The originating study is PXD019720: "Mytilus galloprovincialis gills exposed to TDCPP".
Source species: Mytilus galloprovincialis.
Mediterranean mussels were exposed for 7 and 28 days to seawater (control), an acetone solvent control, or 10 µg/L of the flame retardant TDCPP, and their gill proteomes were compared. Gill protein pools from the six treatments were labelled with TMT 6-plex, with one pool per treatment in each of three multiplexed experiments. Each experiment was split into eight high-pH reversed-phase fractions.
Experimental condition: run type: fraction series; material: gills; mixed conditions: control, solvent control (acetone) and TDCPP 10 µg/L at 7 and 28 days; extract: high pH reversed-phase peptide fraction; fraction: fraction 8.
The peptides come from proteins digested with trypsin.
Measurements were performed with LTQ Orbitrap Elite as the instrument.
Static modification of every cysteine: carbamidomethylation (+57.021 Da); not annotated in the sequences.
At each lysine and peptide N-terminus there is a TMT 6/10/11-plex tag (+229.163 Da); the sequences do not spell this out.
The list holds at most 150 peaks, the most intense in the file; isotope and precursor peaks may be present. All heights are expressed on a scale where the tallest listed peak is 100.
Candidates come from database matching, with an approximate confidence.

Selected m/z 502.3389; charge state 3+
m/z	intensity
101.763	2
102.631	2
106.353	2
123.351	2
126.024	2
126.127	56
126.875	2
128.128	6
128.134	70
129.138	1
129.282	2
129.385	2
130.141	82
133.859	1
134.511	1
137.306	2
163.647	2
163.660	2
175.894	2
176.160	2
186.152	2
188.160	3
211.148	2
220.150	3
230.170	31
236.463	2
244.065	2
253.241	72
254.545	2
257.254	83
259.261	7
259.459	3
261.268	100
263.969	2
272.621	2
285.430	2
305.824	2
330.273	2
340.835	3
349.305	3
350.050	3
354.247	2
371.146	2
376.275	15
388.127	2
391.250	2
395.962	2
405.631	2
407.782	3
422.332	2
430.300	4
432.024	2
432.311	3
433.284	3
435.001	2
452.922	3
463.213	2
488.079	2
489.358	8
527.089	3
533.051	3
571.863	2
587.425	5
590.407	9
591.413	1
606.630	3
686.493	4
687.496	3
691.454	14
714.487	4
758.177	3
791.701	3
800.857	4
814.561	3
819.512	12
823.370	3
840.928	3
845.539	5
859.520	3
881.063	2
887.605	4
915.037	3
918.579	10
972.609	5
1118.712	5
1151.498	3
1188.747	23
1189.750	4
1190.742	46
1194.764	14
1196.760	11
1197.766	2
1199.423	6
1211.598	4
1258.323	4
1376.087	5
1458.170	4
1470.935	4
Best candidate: KVQTTLK
Reliability: 90%
PTMs: only the fixed ones | Matched intensity: 38% | Measured neutral mass: 1503.995 Da
What each peak is: 376.275 is y1+ | 489.358 is y2+ | 590.407 is y3+ | 691.454 is y4+ | 819.512 is y5+ | 918.579 is y6+ | 587.425 is b1+ | 686.493 is b2+ | 814.561 is b3+ | 407.782 is b3++ | 230.170 is intact tag | 126.127 is reporter | 128.128 is reporter | 128.134 is reporter | 129.138 is reporter | 130.141 is reporter | 591.413 is y3+ isotope | 687.496 is b2+ isotope